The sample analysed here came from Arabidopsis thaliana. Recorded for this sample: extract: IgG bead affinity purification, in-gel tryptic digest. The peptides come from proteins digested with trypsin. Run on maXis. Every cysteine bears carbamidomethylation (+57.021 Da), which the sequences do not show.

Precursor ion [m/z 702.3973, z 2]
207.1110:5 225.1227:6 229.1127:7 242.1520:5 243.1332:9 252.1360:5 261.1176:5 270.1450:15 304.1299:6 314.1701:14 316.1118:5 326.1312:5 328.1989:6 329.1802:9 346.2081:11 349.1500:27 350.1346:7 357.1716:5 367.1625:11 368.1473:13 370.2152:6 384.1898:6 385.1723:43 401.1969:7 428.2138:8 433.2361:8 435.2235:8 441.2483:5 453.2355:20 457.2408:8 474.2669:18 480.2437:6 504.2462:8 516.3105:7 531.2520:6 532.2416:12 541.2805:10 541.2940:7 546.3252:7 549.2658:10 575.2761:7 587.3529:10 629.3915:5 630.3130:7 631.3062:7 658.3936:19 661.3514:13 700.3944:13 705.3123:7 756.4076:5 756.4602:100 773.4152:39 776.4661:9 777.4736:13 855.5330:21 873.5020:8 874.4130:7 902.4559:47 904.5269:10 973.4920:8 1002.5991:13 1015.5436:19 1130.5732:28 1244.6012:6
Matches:
* SLSNFVPILNATK (fairly high)
Calculated monoisotopic mass: 1402.7820 Da; Mass error: -1.4 ppm; Matched intensity: 34%; Cleavages seen: 5 of 12; Order not shown by the fragments: S1-N4, P7-I8, N10-K13
Peaks accounted for: 270.1450 b3-H2O, 349.1500 internal SNF, 384.1898 b4-H2O, 385.1723 b4-NH3, 433.2361 y4, 531.2520 b5-H2O, 532.2416 b5-NH3, 546.3252 y5, 549.2658 b5, 631.3062 b6-NH3, 756.4602 y7, 855.5330 y8, 1002.5991 y9